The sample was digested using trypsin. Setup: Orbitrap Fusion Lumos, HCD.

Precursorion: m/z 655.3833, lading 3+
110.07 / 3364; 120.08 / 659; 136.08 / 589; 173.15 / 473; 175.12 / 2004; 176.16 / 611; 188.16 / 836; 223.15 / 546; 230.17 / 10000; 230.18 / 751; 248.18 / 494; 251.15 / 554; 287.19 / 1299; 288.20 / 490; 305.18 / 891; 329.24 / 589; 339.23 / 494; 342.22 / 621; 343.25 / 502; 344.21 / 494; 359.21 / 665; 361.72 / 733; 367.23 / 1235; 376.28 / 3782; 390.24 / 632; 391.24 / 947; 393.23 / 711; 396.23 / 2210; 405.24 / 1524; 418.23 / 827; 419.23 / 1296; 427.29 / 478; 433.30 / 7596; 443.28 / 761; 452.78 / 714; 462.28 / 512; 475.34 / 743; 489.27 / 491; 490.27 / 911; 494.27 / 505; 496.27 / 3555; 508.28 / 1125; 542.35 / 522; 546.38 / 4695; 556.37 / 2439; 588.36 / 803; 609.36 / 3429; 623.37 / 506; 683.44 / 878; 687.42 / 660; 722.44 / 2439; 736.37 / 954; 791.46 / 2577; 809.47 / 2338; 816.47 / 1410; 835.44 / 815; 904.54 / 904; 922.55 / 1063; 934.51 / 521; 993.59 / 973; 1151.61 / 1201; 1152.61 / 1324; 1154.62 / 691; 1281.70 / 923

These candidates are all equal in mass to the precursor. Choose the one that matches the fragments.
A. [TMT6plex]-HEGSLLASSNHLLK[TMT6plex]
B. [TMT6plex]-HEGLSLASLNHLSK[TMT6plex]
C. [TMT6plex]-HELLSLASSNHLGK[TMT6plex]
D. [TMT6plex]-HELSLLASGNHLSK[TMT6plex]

Candidate C: [TMT6plex]-HELLSLASSNHLGK[TMT6plex]. Series b and y, matched ions: 3 for A, 3 for B, 16 for C and 9 for D.

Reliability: secure, 99%
Fragment assignments: Imm-H = 110.07, internal-HL-CO = 223.15, whole tag = 230.17, internal-HL = 251.15, b3++ = 305.18, a1 = 339.23, y4++ = 342.22, b4++ = 361.72, b1 = 367.23, y1 = 376.28, b5-H2O++ = 396.23, b5++ = 405.24, internal-LLSL = 427.29, y2 = 433.30, b6-H2O++ = 452.78, b2 = 496.27, y3 = 546.38, b3 = 609.36, y4 = 683.44, b4 = 722.44, b5-H2O = 791.46, b5 = 809.47, b6-H2O = 904.54, b6 = 922.55, b7 = 993.59, b10 = 1281.70